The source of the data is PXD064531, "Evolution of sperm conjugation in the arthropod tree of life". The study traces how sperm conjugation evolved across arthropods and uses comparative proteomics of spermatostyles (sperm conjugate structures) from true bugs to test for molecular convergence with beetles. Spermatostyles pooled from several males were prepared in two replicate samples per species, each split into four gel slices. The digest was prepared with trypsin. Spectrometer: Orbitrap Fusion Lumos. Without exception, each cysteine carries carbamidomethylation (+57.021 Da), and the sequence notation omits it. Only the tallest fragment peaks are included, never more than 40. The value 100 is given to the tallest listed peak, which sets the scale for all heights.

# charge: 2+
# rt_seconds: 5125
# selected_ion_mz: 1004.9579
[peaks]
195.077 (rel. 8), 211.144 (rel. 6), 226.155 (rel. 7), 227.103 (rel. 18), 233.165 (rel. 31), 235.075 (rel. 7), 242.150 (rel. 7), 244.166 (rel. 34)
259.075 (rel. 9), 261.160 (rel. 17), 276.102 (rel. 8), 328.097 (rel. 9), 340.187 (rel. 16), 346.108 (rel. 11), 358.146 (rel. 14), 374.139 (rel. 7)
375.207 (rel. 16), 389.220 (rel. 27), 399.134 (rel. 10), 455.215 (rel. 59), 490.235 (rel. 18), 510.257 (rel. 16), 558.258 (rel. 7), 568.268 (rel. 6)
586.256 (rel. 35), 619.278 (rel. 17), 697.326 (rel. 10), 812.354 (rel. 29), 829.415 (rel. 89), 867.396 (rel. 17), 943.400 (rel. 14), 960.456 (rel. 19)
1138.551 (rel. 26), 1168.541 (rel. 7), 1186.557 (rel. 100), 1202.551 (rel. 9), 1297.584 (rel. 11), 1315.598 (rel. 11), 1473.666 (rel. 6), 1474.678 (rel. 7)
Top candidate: FLQM[+15.9949]SAEPEMPLEDMPK
How sure: high, 99%
PTMs: oxidation on M4 | Molecular formula: C87H137N19O29S3 | Calculated mass: 2007.8992 Da | Bond coverage: 11 of 16 | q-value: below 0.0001 | Observed mass: 2007.901 Da | Order not fixed by the main ion series: F1-L2, S5-A6, P8-E9, P11-L12, P16-K17
Matched peaks: 244.166 -> y2, 375.207 -> y3, 490.235 -> y4, 619.278 -> y5, 829.415 -> y7, 960.456 -> y8, 1186.557 -> y10, 1315.598 -> y11, 1473.666 -> y13, 261.160 -> b2, 389.220 -> b3, 226.155 -> y2-H2O, 1168.541 -> y10-H2O, 1297.584 -> y11-H2O, 233.165 -> a2, 211.144 -> PL internal, 227.103 -> EP internal, 235.075 -> M[+15.9949]S internal, 242.150 -> LQ internal, 276.102 -> QM[+15.9949] internal, 340.187 -> PLE internal, 358.146 -> PEM internal, 455.215 -> PLED internal, 586.256 -> PLEDM internal, 697.326 -> PEMPLE internal, 1474.678 -> y13 iso1